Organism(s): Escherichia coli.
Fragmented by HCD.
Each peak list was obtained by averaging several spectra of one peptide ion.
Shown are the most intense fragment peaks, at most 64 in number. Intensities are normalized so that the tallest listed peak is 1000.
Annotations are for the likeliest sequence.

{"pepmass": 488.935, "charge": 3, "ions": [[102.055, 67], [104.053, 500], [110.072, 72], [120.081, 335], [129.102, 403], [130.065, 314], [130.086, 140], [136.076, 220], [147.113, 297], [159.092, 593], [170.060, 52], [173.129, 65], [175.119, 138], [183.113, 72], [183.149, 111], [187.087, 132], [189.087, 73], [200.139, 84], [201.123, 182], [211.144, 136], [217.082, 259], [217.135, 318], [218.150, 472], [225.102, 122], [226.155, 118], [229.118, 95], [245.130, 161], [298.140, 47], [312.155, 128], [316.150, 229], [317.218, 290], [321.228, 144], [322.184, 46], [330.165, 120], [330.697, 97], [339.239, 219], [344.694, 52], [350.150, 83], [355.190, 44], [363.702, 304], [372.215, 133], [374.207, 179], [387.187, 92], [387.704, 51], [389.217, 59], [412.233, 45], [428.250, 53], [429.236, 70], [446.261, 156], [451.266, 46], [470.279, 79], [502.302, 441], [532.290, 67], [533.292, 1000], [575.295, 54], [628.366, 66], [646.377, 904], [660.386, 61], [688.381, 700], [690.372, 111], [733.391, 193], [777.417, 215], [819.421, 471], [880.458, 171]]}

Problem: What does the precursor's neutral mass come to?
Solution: With 1.00728 as the proton mass, (m/z − 1.00728) × 3 = 1463.783 Da.

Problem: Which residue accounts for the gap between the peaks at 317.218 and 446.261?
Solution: Gap 129.043: glutamate (E), residue mass 129.043.

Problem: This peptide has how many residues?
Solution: It contains 12 residues.

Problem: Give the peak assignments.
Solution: 533.292 [y5], 646.377 [y6], 688.381 [b5], 159.092 [Imm-W], 104.053 [Imm-M], 218.150 [y2], 819.421 [b6], 502.302 [b4], 129.102 [y1-H2O], 217.135 [int. ML-CO], 147.113 [y1], 317.218 [y3], 217.082 [int. SE], 316.150 [int. SEV], 136.076 [Imm-Y], 339.239 [b3], 777.417 [y7], 201.123 [y2-NH3], 374.207 [int. PIY], 245.130 [int. ML], 446.261 [y4], 321.228 [b3-H2O], 130.086 [y1-NH3], 211.144 [int. PI], 312.155 [int. LSE-H2O], 330.165 [int. LSE], 226.155 [b2], 183.149 [int. PI-CO], 229.118 [int. EV], 387.187 [int. SEVA], 200.139 [y2-H2O], 350.150 [int. YW], 189.087 [int. SE-CO], 429.236 [y4-NH3], 102.055 [Imm-E], 628.366 [y6-H2O], 660.386 [a5], 428.250 [y4-H2O], 344.694 [b5²⁺], 298.140 [int. SEV-H2O]

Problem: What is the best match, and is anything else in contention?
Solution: KPIYWMLSEVAK (confidence 0.99)

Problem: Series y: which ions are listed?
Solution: y1, y2, y3, y4, y5, y6 and y7.